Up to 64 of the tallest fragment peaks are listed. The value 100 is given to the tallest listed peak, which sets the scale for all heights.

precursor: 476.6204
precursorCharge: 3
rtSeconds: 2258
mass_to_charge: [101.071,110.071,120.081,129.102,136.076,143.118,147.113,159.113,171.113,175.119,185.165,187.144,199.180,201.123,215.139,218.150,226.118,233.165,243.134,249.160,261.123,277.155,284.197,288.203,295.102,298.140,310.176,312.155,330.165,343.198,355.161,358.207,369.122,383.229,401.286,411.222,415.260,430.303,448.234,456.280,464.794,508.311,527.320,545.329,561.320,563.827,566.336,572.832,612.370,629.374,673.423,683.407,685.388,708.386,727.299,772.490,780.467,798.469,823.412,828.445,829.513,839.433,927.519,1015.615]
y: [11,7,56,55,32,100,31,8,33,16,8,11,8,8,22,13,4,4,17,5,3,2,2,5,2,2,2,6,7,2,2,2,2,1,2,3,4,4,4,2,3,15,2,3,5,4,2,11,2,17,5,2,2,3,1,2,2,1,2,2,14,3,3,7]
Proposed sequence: AVLESVGVKDVLAK (99%)
Modifications: none; Elemental formula: C64H114N16O20; Theoretical neutral mass: 1426.8395 Da; Precursor mass error: -0.1 ppm; Cleavages seen: 11 of 13; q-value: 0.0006
Fragment annotation: 147.113 y1; 218.150 y2; 430.303 y4; 545.329 y5; 673.423 y6; 772.490 y7; 829.513 y8; 415.260 y8++; 464.794 y9++; 1015.615 y10; 508.311 y10++; 572.832 y11++; 629.374 y12++; 171.113 b2; 284.197 b3; 129.102 y1-H2O; 201.123 y2-NH3; 527.320 y5-H2O; 456.280 y9-NH3++; 563.827 y11-H2O++; 143.118 a2; 215.139 LE-CO internal; 243.134 LE internal; 312.155 LES-H2O internal; 330.165 LES internal; 343.198 VKD internal

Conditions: The digestion used trypsin. Measurements were performed with Q Exactive HF as the instrument.